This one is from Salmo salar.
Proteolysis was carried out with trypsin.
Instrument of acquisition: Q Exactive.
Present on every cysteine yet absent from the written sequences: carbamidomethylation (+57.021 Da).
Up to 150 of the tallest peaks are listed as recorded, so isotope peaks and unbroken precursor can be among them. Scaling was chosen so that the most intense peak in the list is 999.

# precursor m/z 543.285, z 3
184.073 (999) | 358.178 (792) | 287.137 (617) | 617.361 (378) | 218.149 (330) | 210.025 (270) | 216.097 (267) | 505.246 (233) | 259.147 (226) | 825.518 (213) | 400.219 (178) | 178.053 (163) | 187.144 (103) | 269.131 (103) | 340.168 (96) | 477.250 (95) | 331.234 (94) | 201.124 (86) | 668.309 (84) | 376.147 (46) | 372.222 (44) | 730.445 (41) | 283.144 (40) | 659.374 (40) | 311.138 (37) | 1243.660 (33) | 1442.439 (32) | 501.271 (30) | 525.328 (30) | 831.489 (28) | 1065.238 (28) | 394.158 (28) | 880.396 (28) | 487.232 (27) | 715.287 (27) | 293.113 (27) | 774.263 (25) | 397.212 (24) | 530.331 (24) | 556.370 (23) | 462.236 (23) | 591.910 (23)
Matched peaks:
ion	m/z
y2	218.15
y3	331.23
y5	530.33
y6	617.36
y7	730.45
y8	831.49
b3	358.18
b4	505.25
b5	668.31
y2-NH3	201.12
b2-H2O	269.13
b3-H2O	340.17
b4-H2O	487.23
b7-H2O	880.40
a2	259.15
a4	477.25
int SQ	216.10
int FY-CO	283.14
int SQA	287.14
int YE	293.11
int FY	311.14
int YET-H2O	376.15
int YET	394.16
int ISQA	400.22
Rank 1: (+26)-LM(ox)AFYETISQAIKA (highly likely)
Calculated mass: 1626.8327 Da
Explained intensity: 65%
Order not fixed by the main ion series: L1-A3, Q10-A11, K13-A14